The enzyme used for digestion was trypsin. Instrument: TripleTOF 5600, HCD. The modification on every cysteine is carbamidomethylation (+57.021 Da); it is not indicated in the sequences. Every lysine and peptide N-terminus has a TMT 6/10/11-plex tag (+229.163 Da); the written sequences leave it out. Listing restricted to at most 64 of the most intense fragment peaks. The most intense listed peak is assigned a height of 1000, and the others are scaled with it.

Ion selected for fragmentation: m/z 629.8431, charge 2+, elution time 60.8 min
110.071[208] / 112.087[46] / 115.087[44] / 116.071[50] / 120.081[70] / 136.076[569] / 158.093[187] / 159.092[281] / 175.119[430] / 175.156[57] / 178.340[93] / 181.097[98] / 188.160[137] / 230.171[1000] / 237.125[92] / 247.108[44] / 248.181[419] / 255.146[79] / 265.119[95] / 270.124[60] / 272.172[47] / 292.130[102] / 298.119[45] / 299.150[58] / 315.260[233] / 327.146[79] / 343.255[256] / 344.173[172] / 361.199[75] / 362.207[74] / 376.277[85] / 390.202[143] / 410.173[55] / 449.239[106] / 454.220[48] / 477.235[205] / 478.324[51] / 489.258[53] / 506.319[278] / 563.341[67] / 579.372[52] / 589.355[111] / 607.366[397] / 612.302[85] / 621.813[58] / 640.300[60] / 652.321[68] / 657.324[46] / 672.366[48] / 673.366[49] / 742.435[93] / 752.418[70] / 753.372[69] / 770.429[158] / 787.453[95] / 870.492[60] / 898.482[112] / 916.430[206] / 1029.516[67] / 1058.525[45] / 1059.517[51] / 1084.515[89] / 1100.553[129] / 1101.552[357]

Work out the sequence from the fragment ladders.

The precursor sits at m/z 629.8431 with charge 2+, so the neutral mass is 1257.672 Da.

For the y series, read from the C-terminus and start from water plus a proton (19.018):
y1 175.119: +156.101 = R
y2 361.199: +186.080 = W
y3 489.258: +128.059 = Q
y4 652.321: +163.063 = Y
y5 753.372: +101.051 = T
y6 916.430: +163.058 = Y
Beyond the last y ion, up to the whole peptide (MH+): 342.25 = L/I with the terminal +229.16

The b-ion series, read from the N-terminus, with a start of 1.007 (one proton):
b1 343.255: +342.248 = L/I with the terminal +229.16
b2 506.319: +163.064 = Y
b3 607.366: +101.047 = T
b4 770.429: +163.063 = Y
b5 898.482: +128.053 = Q
Delta (MH+ - H2O - last b): 342.19 = a gap that may be R + W (this step gives no order)

Peptide matched to the spectrum: IYTYQWR, computed mass 1257.671 Da. The ladders do not distinguish L from I.

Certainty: 99%
Peak labels: whole tag = 230.171; Imm-Y = 136.076; y1 = 175.119; b3 = 607.366; Imm-W = 159.092; b2 = 506.319; b1 = 343.255; a1 = 315.260; y6 = 916.430; y1-NH3 = 158.093; y2-NH3 = 344.173; b4 = 770.429; b5 = 898.482; b3-H2O = 589.355; int. YQ = 292.130; int. YT = 265.119; a4 = 742.435; int. YT-CO = 237.125; y2 = 361.199; b4-H2O = 752.418; y5 = 753.372; y4 = 652.321; a5 = 870.492; y3 = 489.258; a3 = 579.372; a2 = 478.324; Imm-R-NH3 = 112.087; int. YT-H2O = 247.108